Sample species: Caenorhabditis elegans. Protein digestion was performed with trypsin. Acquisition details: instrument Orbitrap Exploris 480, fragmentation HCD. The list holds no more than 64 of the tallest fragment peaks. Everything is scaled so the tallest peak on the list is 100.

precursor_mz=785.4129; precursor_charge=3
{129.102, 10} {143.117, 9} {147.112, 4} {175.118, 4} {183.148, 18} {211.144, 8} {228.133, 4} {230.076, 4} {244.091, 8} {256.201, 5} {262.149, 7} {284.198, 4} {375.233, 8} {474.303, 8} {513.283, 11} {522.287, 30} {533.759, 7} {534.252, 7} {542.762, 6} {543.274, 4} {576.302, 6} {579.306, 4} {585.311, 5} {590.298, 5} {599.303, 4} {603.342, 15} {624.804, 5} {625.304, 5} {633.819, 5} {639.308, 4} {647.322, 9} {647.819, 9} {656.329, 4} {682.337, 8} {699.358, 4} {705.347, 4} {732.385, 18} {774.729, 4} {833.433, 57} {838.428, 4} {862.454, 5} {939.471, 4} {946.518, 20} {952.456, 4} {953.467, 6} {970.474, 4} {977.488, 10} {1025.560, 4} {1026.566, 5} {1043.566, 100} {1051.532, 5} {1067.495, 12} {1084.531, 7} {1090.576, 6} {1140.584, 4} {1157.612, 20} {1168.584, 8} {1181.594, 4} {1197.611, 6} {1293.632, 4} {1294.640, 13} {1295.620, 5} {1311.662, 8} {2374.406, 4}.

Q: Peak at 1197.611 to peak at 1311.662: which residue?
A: The gap comes to 114.051. The residue that fits is asparagine (N), residue mass 114.043.

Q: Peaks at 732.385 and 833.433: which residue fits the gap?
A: Subtraction gives 101.048, which matches the residue mass of threonine (T) (101.048).

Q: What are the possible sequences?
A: QDLDKVGVDNLNPLTEEVISR
Estimated probability: 99%

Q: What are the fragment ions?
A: 1043.566 is y(9); 833.433 is y(7); 522.287 is y(9)^2+; 946.518 is y(8); 1157.612 is y(10); 183.148 is int PL-CO; 732.385 is y(6); 603.342 is y(5); 1067.495 is b(10)-NH3; 513.283 is y(9)-H2O^2+; 647.819 is b(12)-NH3^2+; 647.322 is b(12)-H2O^2+; 1311.662 is b(12); 211.144 is int PL; 682.337 is b(6)-NH3; 375.233 is y(3); 244.091 is b(2); 474.303 is y(4); 1084.531 is b(10); 533.759 is b(10)-H2O^2+; 262.149 is y(2); 534.252 is b(10)-NH3^2+; 542.762 is b(10)^2+; 953.467 is b(9)-NH3; 1197.611 is b(11); 590.298 is b(11)-H2O^2+; 175.118 is y(1); 599.303 is b(11)^2+; 699.358 is b(6); 228.133 is int NL; 656.329 is b(12)^2+; 952.456 is b(9)-H2O; 838.428 is b(8)-NH3; 1293.632 is b(12)-H2O; 579.306 is y(10)^2+; 230.076 is int DN; 1025.560 is y(9)-H2O; 1140.584 is y(10)-NH3; 970.474 is b(9)

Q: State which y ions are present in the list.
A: y1, y2, y3, y4, y5, y6, y7, y8, y9 and y10.

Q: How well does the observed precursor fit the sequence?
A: The theoretical m/z is 785.4114, which gives an error of +1.8 ppm.

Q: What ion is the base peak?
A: The peak at m/z 1043.566 is y(9): the last 9 residues (PLTEEVISR), charge 1+.

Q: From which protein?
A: protein-synthesizing GTPase (eif-2gamma, Q95XR0), residues 17 to 37.